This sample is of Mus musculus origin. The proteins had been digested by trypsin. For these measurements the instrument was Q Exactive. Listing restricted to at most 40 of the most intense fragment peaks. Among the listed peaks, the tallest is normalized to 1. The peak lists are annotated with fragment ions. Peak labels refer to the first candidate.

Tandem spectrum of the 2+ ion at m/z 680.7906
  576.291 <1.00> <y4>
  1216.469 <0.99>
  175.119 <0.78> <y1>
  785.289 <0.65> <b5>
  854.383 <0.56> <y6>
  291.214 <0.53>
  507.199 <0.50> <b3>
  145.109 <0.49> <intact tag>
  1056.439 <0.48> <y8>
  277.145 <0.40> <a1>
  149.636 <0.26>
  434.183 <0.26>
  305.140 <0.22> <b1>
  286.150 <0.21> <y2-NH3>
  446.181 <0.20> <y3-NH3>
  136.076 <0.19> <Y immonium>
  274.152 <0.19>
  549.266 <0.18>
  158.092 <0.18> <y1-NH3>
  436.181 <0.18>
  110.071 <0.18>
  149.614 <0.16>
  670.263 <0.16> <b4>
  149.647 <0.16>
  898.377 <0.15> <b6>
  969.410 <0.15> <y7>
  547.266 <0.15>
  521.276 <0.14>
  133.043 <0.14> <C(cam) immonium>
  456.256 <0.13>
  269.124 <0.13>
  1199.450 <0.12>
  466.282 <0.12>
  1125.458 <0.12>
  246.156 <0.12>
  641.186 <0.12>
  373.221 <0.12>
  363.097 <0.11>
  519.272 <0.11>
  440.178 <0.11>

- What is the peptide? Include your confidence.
  1. (+144.10)-C(+57.02)SDYDLC(+57.02)QR [confident]

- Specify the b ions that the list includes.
  b1, b3, b4, b5 and b6.

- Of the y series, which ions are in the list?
  y1, y4, y6, y7 and y8.